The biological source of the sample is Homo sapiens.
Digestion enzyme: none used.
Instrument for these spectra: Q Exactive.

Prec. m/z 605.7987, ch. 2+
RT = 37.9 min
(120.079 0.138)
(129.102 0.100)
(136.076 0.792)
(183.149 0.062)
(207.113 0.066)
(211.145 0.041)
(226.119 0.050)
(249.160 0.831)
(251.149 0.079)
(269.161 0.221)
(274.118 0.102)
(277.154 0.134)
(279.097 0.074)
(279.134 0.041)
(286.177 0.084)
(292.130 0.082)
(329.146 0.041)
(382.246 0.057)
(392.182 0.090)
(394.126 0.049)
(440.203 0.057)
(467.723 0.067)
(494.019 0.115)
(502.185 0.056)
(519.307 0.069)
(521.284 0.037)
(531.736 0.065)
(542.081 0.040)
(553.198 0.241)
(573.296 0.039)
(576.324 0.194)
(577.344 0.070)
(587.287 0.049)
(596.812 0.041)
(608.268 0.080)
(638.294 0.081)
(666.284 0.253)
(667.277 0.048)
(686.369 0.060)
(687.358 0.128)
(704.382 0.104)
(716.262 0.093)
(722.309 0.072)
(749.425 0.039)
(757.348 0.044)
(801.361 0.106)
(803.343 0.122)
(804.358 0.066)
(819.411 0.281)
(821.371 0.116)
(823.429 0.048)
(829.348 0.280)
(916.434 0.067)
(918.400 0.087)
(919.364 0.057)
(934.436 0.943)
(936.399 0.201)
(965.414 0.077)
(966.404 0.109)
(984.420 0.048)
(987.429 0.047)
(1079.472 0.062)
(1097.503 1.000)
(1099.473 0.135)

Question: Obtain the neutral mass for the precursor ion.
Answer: 1209.583 Da, the result of (m/z minus 1.00728) times 2.

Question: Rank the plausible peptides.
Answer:
#1 IYDDQGHIHL (confident, 99%)

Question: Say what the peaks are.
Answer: y2+ at 269.161, y3+ at 382.246, y4+ at 519.307, y5+ at 576.324, y6+ at 704.382, y7+ at 819.411, y8+ at 934.436, y8++ at 467.723, y9+ at 1097.503, b2+ at 277.154, b3+ at 392.182, b7+ at 829.348, y2-H2O+ at 251.149, y6-NH3+ at 687.358, y8-H2O+ at 916.434, b9-NH3++ at 531.736, a2+ at 249.160, int. YD at 279.097, int. YDD at 394.126, Imm-Y at 136.076